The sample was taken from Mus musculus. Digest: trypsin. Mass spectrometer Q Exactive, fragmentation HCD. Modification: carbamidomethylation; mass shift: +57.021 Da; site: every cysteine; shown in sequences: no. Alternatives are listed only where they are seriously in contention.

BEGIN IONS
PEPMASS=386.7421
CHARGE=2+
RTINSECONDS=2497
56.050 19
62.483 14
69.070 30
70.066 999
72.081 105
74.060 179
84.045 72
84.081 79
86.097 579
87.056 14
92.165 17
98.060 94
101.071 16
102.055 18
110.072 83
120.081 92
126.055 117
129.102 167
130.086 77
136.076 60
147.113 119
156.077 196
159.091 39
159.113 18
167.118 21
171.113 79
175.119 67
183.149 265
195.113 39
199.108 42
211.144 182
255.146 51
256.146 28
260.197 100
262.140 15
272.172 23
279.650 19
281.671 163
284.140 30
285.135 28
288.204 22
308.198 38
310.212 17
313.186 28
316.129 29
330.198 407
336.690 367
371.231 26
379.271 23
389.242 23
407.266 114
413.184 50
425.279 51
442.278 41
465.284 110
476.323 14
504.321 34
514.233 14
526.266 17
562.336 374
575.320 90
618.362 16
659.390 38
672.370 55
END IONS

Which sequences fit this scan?
IPPPLVH (prob. 90%)

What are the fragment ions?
[(70.066, "immonium P"), (86.097, "immonium L/I"), (330.198, "y6^2"), (562.336, "y5"), (183.149, "a2"), (156.077, "y1"), (211.144, "b2"), (281.671, "y5^2"), (407.266, "internal PPLV"), (465.284, "y4"), (72.081, "immonium V"), (110.072, "immonium H"), (255.146, "y2"), (195.113, "internal PP"), (308.198, "b3"), (659.390, "y6"), (504.321, "internal PPPLV"), (167.118, "internal PP-28"), (310.212, "internal PLV")]

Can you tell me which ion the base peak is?
For m/z 70.066, the assignment is immonium P: the immonium ion of proline.

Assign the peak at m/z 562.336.
m/z 562.336 is y5: the last 5 residues (PPLVH), charge 1+.